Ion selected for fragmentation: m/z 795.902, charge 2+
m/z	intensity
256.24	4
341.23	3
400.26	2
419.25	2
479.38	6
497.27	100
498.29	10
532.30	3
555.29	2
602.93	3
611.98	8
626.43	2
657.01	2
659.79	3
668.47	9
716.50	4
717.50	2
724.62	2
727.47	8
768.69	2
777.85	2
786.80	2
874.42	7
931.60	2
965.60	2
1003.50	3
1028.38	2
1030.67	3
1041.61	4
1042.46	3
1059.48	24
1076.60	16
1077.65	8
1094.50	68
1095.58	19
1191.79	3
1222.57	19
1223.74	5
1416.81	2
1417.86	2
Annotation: 256.24 = b3, 341.23 = a4, 400.26 = y4, 479.38 = y5-H2O, 497.27 = y5, 498.29 = y5 M+1, 532.30 = b5, 602.93 = y11-H2O 2+, 611.98 = y11 2+, 626.43 = y6, 668.47 = y12 2+, 727.47 = y7, 874.42 = y8, 965.60 = b9, 1041.61 = y10-H2O, 1059.48 = y10, 1076.60 = b10-H2O, 1094.50 = b10, 1095.58 = b10 M+1, 1222.57 = y11, 1223.74 = y11 M+1, 1416.81 = b14, 1417.86 = b14 M+1
Proposed peptide: AALIYGQM(ox)TEPPGAR [almost certain]
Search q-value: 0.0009
Measured neutral mass: 1589.789 Da

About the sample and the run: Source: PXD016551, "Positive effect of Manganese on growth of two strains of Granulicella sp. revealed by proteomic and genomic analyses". Derived from Granulicella sp. The sample: strain: WH15; genome: CP042596; material: cells (cytosolic protein extract); time: day 4 of growth; medium: PSYL5 medium. Proteins were subjected to digestion with trypsin. Recorded with CID fragmentation (instrument: LTQ Orbitrap Velos). Fragment m/z values are accurate only to about 0.5.